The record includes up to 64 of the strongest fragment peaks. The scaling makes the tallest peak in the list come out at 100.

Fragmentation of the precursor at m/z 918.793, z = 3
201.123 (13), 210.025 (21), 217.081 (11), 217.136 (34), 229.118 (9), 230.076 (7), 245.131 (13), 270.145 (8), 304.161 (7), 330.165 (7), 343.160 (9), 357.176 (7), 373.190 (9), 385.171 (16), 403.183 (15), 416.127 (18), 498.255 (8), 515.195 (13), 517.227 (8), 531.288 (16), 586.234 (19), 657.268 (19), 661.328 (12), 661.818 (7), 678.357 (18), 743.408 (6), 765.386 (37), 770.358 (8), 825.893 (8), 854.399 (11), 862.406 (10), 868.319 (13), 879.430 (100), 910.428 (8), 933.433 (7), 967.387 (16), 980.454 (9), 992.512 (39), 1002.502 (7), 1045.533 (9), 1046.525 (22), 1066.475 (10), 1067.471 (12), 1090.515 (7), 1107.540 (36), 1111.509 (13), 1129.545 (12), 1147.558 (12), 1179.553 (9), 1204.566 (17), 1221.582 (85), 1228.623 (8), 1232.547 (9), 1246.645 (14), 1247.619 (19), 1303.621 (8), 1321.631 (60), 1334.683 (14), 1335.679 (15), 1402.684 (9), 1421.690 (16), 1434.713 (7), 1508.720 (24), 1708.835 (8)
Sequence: IMQDTDTKITVSSINDINSFNLER 0.99
Mods: none | Explained intensity: 59% | Backbone bonds with an ion: 15 of 23 | Organism: Drosophila melanogaster | Measured neutral mass: 2753.357 Da
Explained peaks:
ion	m/z
y2	304.161
y4	531.288
y5	678.357
y6	765.386
y7	879.430
y8	992.512
y9	1107.540
y10	1221.582
y12	1421.690
y13	1508.720
y15	1708.835
b2	245.131
b3	373.190
b8	933.433
b9	1046.525
b10	1147.558
b11	1246.645
y5-NH3	661.328
y7-NH3	862.406
y9-NH3	1090.515
y10-NH3	1204.566
b10-H2O	1129.545
b11-H2O	1228.623
b13-H2O	1402.684
a2	217.136
int. TV	201.123
int. DT	217.081
int. DI	229.118
int. ND	230.076
int. IND	343.160
int. NLE	357.176

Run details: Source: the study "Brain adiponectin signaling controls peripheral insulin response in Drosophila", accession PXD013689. Origin (species): Drosophila melanogaster. Recorded for this sample: material: whole larvae lysate; extract: anti-Myc immunoprecipitation. Enzyme used for proteolysis: trypsin. The mass spectrometer used for acquisition was Q Exactive.